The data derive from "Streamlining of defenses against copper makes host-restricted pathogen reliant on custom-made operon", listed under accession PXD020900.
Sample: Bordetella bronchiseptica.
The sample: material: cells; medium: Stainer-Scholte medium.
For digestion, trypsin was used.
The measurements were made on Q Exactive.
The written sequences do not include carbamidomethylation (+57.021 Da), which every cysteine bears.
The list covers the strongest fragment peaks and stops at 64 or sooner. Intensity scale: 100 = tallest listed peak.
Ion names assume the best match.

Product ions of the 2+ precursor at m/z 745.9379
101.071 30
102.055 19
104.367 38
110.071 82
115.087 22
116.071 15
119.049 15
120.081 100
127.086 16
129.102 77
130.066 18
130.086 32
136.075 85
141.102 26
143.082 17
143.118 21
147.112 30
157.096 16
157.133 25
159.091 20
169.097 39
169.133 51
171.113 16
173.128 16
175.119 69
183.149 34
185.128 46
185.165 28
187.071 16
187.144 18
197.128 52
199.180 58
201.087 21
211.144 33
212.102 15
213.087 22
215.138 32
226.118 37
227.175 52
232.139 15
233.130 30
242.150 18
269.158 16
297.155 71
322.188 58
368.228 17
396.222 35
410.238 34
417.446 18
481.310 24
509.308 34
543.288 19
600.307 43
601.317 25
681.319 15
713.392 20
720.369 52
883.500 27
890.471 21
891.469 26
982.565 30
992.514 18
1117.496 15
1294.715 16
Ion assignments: 129.102 -> y1-H2O; 130.086 -> y1-NH3; 147.112 -> y1; 169.133 -> a2; 197.128 -> b2; 368.228 -> a5; 396.222 -> b5; 481.310 -> a6; 509.308 -> b6; 543.288 -> y6; 600.307 -> y7; 713.392 -> y8; 883.500 -> y10; 982.565 -> y11
Best match: VPAGAIVGIIGPNGAGK - 99%
Modifications: none
Calculated monoisotopic mass: 1489.8617 Da
Precursor mass error: -0.3 ppm
Matched intensity: 24%
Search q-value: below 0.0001
From protein: Energy-dependent translational throttle protein EttA (ettA, A0ABR4RAQ5)
Protein's organism: Bordetella bronchiseptica